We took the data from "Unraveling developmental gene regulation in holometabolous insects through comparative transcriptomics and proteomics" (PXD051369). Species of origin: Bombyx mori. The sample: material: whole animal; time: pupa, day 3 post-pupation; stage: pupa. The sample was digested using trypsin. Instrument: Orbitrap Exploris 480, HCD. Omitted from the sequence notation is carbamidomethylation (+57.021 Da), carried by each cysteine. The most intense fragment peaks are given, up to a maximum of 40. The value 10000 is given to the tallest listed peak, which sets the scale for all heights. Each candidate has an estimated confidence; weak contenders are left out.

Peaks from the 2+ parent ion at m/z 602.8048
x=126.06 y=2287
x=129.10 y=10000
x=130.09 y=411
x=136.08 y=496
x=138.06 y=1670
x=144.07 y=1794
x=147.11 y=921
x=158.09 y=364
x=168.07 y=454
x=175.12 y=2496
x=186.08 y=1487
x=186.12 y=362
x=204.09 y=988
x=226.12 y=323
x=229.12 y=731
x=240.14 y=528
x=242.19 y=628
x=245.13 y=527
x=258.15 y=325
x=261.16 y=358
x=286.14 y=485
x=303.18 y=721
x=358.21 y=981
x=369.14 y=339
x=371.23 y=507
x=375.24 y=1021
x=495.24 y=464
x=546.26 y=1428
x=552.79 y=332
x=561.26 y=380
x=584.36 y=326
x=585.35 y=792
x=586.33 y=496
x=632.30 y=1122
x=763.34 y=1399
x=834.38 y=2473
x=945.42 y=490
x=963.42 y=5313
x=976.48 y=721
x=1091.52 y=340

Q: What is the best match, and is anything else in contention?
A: IKEAMAEEQR
Confidence: high, 99%

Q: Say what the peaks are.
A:
175.12: y1 +R
303.18: y2 +Q
561.26: y4 +EE
632.30: y5 +A
763.34: y6 +M
834.38: y7 +A
963.42: y8 +E
1091.52: y9 +K
546.26: y9^2
242.19: b2 +IK
371.23: b3 +E
158.09: y1-NH3
945.42: y8-H2O